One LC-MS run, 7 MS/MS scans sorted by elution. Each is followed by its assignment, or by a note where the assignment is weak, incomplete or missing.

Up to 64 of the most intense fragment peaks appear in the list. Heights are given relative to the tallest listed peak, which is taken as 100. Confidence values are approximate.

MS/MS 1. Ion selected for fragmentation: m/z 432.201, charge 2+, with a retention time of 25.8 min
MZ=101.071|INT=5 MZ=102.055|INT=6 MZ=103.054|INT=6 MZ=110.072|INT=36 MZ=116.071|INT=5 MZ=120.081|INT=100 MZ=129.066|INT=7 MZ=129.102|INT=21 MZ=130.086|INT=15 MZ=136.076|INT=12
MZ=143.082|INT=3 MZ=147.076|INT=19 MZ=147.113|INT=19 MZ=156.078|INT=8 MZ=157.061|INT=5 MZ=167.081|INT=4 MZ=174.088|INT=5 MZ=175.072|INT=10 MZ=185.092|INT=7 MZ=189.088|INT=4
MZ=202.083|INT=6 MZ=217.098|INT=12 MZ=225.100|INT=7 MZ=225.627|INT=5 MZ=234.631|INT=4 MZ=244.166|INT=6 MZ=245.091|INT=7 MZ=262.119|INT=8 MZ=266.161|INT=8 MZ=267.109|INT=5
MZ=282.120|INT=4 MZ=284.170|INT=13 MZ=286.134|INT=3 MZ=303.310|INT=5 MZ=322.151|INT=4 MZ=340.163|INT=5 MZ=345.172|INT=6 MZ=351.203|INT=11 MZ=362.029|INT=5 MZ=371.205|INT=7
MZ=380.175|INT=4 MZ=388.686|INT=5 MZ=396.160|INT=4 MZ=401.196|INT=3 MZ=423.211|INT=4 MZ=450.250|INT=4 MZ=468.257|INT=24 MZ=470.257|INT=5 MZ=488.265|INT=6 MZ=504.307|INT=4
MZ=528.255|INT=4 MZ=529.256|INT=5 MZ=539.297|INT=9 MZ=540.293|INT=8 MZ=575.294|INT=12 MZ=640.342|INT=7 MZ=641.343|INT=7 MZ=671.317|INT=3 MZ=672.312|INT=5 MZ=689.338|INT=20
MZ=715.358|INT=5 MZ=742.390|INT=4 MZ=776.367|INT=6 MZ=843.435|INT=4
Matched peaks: y1+ at 147.113 | y3+ at 351.203 | y4+ at 488.265 | y5+ at 575.294 | y6+ at 689.338 | y6++ at 345.172 | y7+ at 776.367 | y7++ at 388.686 | b2+ at 175.072 | y1-H2O+ at 129.102 | y1-NH3+ at 130.086 | y6-NH3+ at 672.312 | y7-NH3++ at 380.175 | b2-H2O+ at 157.061 | a2+ at 147.076 | int. SN-CO at 174.088 | int. SN at 202.083 | int. SH at 225.100 | int. SHG at 282.120 | immonium H at 110.072 | immonium F at 120.081
Proposed peptide: SSNSHGFK 0.90
Modifications: none; Intensity explained: 55%; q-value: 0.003; Observed mass: 862.387 Da; Order not shown by the fragments: G6-F7

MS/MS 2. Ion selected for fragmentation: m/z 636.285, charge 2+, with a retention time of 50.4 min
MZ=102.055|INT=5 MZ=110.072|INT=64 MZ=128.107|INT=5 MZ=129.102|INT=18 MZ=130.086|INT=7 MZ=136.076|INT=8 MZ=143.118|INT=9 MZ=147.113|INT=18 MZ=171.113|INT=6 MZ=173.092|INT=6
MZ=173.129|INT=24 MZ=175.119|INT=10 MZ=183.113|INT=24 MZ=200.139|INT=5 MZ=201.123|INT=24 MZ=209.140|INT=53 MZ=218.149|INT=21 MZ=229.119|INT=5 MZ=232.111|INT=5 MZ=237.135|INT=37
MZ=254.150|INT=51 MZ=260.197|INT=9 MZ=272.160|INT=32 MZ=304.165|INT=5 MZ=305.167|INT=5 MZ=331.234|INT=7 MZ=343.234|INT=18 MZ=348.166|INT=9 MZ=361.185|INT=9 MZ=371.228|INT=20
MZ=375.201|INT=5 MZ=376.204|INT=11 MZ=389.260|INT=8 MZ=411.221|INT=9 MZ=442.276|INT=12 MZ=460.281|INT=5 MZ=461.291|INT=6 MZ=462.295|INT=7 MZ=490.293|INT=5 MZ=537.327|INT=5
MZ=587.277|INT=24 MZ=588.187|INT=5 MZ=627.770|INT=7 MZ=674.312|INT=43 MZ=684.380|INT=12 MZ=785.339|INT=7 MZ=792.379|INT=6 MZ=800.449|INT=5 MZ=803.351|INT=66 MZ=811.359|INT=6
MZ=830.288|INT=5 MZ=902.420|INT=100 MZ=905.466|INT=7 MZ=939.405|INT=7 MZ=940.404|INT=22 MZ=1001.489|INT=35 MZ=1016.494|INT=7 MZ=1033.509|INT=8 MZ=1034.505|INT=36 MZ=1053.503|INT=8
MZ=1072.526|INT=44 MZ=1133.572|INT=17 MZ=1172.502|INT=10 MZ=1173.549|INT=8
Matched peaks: y1+ at 175.119 | y4+ at 442.276 | y6+ at 684.380 | y7++ at 411.221 | b5+ at 588.187 | b7+ at 830.288 | precursor-NH3++ at 627.770 | immonium H at 110.072 | immonium Y at 136.076
Proposed peptide: C(pyrocam)GSYHNQPLGR 0.35
Observed mass: 1270.555 Da

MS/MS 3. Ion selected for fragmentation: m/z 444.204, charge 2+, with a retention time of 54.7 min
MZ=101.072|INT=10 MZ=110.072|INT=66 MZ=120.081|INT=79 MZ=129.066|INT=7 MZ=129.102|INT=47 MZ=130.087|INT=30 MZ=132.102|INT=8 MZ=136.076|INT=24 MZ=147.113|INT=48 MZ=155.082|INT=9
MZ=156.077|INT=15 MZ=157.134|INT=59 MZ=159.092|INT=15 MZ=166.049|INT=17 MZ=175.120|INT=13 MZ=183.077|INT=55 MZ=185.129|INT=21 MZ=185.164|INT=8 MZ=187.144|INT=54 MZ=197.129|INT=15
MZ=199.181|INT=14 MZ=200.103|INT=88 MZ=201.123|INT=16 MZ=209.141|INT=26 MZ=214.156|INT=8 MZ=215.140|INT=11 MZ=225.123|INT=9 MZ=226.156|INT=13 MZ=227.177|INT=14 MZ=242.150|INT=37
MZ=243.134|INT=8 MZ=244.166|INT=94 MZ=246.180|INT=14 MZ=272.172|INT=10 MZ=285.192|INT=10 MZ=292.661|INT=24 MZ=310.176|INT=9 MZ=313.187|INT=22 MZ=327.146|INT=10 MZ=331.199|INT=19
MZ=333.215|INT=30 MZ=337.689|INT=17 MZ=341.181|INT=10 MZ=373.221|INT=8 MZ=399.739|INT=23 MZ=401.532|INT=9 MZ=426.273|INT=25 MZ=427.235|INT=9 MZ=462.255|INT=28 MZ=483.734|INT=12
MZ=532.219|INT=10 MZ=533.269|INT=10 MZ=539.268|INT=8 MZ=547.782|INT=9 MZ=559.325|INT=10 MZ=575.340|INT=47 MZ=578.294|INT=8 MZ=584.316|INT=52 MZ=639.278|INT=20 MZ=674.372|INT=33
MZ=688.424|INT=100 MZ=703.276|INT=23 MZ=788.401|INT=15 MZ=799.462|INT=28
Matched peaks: y1+ at 147.113 | y2+ at 310.176 | y5+ at 703.276 | b2+ at 185.129 | y1-H2O+ at 129.102 | y1-NH3+ at 130.087 | y5-CH4SO+ at 639.278 | a2+ at 157.134 | immonium Y at 136.076
Proposed peptide: ALMDM(ox)YK 0.20 or ALM(ox)DMYK 0.10
Observed mass: 886.393 Da

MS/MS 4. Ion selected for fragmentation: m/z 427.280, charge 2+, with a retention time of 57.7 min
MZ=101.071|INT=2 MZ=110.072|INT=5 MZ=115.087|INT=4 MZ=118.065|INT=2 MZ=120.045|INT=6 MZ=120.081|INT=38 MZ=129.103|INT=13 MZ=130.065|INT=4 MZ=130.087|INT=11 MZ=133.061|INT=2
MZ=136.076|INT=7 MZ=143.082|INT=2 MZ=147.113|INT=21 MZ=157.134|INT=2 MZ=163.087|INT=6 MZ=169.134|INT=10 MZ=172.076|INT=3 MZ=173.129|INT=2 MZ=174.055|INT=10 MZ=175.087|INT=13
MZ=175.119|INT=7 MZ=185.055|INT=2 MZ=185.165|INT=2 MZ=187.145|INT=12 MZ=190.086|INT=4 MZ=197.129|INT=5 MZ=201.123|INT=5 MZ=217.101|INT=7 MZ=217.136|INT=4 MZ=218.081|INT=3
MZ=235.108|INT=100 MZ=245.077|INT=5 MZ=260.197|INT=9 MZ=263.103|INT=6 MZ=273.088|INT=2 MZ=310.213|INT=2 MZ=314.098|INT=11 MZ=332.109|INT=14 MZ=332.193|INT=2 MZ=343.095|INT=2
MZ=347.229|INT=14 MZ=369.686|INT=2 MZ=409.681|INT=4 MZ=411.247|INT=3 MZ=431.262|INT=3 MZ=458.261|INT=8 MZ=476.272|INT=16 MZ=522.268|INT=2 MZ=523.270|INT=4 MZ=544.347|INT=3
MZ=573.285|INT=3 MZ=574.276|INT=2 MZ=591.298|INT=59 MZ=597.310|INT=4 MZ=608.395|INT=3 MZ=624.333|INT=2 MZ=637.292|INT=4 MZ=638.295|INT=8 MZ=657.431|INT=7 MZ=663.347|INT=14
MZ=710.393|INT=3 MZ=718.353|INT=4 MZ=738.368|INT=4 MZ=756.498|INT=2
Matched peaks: y1+ at 147.113 | y3+ at 332.193 | y4+ at 431.262 | y5+ at 544.347 | y6+ at 657.431 | y7+ at 756.498 | b2+ at 197.129 | b3+ at 310.213 | y1-H2O+ at 129.103 | y1-NH3+ at 130.087 | a2+ at 169.134 | immonium Q at 101.071
Proposed peptide: PVLIVGQK 0.90
Modifications: none; Intensity explained: 15%; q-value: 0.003; Observed mass: 852.545 Da; Order not shown by the fragments: G6-Q7

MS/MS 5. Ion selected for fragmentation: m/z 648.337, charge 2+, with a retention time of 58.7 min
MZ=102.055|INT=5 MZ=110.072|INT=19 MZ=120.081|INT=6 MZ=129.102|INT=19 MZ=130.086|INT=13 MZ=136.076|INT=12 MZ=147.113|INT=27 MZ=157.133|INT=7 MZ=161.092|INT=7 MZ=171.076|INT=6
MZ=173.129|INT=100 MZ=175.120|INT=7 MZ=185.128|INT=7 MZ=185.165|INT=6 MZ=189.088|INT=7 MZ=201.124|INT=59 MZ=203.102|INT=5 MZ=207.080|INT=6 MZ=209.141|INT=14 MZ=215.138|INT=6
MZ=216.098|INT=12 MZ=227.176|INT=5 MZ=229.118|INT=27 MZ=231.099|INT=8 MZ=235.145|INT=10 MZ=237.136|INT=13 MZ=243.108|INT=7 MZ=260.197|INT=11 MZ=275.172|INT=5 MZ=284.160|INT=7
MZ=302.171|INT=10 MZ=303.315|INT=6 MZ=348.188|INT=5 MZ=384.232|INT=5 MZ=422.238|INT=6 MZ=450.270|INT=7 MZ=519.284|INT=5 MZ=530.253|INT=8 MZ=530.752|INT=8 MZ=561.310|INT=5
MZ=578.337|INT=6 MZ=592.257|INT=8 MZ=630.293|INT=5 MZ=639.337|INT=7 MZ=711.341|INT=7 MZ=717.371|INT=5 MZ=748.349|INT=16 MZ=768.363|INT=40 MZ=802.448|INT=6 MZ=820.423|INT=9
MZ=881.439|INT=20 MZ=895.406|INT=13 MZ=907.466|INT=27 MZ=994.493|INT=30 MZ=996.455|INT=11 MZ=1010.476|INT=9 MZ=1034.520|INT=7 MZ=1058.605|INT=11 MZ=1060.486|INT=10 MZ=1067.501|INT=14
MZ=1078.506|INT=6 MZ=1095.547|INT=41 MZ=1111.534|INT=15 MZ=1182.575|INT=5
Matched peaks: y1+ at 175.120 | y6+ at 711.341 | y7+ at 768.363 | y8+ at 881.439 | y9+ at 1010.476 | y10+ at 1111.534 | y11+ at 1182.575 | b2+ at 185.128 | b10+ at 1034.520 | a2+ at 157.133 | immonium E at 102.055 | immonium Y at 136.076
Proposed peptide: IATELGAQYSSR 0.99
Modifications: none; Intensity explained: 17%; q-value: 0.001; Observed mass: 1294.659 Da; Order not shown by the fragments: A7-S10

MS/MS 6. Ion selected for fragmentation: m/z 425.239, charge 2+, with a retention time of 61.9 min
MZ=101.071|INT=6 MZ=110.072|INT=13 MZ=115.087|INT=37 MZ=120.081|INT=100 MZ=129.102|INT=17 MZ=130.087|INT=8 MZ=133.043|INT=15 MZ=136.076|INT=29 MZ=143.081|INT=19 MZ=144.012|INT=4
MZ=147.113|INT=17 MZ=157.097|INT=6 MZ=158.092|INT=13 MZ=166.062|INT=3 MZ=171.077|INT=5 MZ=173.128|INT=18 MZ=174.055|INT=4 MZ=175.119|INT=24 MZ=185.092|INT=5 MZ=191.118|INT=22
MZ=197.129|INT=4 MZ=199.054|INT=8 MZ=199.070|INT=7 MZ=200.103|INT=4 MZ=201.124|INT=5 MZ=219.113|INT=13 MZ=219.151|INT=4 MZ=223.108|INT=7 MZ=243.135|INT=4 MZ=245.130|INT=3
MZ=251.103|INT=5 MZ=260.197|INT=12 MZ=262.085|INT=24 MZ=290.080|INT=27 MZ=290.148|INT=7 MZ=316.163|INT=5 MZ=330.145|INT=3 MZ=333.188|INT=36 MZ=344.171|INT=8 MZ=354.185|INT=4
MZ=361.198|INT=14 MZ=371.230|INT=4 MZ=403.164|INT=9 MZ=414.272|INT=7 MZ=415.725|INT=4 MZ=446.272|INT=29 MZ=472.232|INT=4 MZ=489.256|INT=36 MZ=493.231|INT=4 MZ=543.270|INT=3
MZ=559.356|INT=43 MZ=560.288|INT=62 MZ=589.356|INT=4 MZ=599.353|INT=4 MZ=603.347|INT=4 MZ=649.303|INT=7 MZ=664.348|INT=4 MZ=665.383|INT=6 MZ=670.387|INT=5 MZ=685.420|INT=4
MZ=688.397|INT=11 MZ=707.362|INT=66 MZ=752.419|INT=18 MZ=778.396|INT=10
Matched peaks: y1+ at 147.113 | y2+ at 260.197 | y5+ at 665.383 | y6+ at 752.419 | b2+ at 185.092 | y1-H2O+ at 129.102 | y1-NH3+ at 130.087 | y3-H2O+ at 371.230 | b3-H2O+ at 330.145 | a2+ at 157.097 | immonium Y at 136.076
Proposed peptide: PSYIELK 0.50
Observed mass: 848.463 Da

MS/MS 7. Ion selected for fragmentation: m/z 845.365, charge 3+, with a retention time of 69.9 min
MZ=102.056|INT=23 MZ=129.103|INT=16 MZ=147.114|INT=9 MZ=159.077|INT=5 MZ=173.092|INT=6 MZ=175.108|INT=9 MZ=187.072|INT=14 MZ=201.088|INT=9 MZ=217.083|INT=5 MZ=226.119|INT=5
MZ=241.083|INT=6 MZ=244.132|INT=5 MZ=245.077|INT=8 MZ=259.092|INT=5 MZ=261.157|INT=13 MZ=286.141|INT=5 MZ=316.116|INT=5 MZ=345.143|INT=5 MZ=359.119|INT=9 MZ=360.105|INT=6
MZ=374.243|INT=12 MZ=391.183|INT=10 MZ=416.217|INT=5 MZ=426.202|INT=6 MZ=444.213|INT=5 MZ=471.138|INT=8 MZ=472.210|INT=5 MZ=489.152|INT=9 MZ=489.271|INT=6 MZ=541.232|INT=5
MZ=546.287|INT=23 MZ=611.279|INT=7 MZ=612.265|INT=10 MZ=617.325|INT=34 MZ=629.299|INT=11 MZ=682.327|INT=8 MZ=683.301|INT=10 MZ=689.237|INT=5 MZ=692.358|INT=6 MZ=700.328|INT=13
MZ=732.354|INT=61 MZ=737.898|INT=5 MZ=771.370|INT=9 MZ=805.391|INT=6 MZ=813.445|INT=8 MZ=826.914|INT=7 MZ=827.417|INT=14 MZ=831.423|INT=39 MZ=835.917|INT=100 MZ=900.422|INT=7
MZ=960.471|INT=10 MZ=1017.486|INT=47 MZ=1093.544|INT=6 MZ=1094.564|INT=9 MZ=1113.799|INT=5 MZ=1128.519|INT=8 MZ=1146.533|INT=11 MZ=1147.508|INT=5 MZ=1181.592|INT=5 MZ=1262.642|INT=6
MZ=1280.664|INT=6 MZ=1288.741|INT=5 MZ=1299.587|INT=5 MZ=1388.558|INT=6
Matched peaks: y1+ at 147.114 | y2+ at 261.157 | y3+ at 374.243 | y4+ at 489.271 | y5+ at 546.287 | y6+ at 617.325 | y7+ at 732.354 | y8+ at 831.423 | y8++ at 416.217 | y9+ at 960.471 | y10+ at 1017.486 | y11+ at 1146.533 | b2+ at 201.088 | b4+ at 345.143 | b5+ at 444.213 | b7+ at 629.299 | b8+ at 700.328 | b9+ at 771.370 | b10+ at 900.422 | b14+ at 1388.558 | y1-H2O+ at 129.103 | y2-NH3+ at 244.132 | y11-H2O+ at 1128.519 | b5-H2O+ at 426.202 | b6-NH3+ at 541.232 | b7-H2O+ at 611.279 | b7-NH3+ at 612.265 | b8-H2O+ at 682.327 | b8-NH3+ at 683.301 | a2+ at 173.092 | int. EG-CO at 159.077 | int. EG at 187.072 | int. ED-CO at 217.083 | int. EE-H2O at 241.083 | int. ED at 245.077 | int. EE at 259.092 | int. GEV at 286.141 | int. EEG at 316.116 | int. EDD at 360.105 | int. EEDD at 489.152 | immonium E at 102.056
Proposed peptide: AEGSVNAAAEEDDEEGEVDAGDLNK 0.99
Modifications: none; Intensity explained: 67%; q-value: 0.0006; Observed mass: 2533.073 Da; Order not shown by the fragments: A1-E2, G3-S4, N6-A7, E11-E14

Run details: Protease used: trypsin. Precursor fragmentation: HCD.